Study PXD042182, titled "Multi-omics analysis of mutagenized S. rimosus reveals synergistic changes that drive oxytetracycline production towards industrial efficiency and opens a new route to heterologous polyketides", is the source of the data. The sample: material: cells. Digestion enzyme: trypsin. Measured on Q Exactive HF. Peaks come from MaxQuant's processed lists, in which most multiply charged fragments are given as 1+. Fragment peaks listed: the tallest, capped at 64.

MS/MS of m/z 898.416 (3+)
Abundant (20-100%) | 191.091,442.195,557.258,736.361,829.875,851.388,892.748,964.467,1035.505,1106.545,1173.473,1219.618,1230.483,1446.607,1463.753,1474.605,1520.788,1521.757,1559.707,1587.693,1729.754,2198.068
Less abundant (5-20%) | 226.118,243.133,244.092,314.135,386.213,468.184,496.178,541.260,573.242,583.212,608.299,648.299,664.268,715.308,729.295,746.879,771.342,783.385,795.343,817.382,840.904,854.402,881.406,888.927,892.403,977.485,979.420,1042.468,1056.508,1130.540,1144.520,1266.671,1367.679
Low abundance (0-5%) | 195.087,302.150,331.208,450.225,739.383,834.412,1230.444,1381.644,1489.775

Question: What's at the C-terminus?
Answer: That is arginine (R).

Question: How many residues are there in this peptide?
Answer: 26 residues in total.

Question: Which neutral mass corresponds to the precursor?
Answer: Neutral mass: 2692.226 Da; formula: (m/z − 1.00728) × 3.

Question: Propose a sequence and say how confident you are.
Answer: [+42.0106]-SDNHSTASHGHGPFIAAIDQGTTSSR 99%

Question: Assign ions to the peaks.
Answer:
- 1106.545: y11
- 2198.068: y22
- 851.388: y8
- 1474.605: b14
- 1463.753: y14
- 736.361: y7
- 1035.505: y10
- 1520.788: y15
- 964.467: y9
- 1446.607: a14
- 1587.693: b15
- 1729.754: b17
- 1559.707: a15
- 1230.483: b12
- 1173.473: b11
- 892.748: precursor-NH3+++
- 829.875: b16++
- 1219.618: y12
- 496.178: b4
- 608.299: y6
- 468.184: a4
- 583.212: b5
- 244.092: DQ internal
- 892.403: precursor-H2O+++
- 729.295: b14-NH3++
- 664.268: b13++
- 302.150: GPF internal
- 195.087: HG internal
- 450.225: y4